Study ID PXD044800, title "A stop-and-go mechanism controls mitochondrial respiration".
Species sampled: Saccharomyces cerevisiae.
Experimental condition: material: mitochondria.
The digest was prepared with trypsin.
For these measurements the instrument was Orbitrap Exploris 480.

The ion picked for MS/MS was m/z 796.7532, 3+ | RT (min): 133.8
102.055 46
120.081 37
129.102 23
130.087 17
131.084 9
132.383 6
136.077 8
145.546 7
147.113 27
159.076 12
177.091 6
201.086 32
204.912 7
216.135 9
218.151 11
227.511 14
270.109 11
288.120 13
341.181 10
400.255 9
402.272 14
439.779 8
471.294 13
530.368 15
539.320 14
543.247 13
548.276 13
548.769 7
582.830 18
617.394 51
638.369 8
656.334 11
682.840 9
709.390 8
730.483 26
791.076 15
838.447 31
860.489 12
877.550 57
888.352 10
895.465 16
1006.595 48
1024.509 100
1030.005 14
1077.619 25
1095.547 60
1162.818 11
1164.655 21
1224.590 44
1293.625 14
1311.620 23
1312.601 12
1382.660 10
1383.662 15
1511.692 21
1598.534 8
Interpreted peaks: 147.11: y1 +K, 218.15: y2 +A, 402.27: y4 +AL, 530.37: y5 +K, 617.39: y6 +S, 730.48: y7 +I, 877.55: y8 +F, 1006.60: y9 +E, 539.32: y10(2+) +A, 1164.66: y11 +S, 582.83: y11(2+), 270.11: b3 +(-17.03)-QAS, 638.37: b6 +VIR, 838.45: b8 +AE, 895.47: b9 +G, 1024.51: b10 +E, 1095.55: b11 +A, 548.28: b11(2+), 1224.59: b12 +E, 1311.62: b13 +S, 1382.66: b14 +A, 1511.69: b15 +E, 129.10: y1-H2O, 130.09: y1-NH3, 791.08: p-NH3(3+), 159.08: int. AS, 201.09: int. AE, 216.14: int. SK, 288.12: int. AES, 400.26: int. ISKA, 102.06: immonium E, 120.08: immonium F, 1383.66: b14 13C
Interpretation: (-17.03)-QASVIRAEGEAESAEFISKALAK (confident, 99%)
Modifications: cyclisation to pyroglutamate on the N-terminus | Chemical formula: C104H170N28O36 | Error: +1.9 ppm | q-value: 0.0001 | From protein: Prohibitin-1 (PHB1, P40961) | Protein's organism: Saccharomyces cerevisiae | Measured neutral mass: 2387.238 Da | Order not fixed by the main ion series: Q1-S3, V4-R6, A7-E8, A20-L21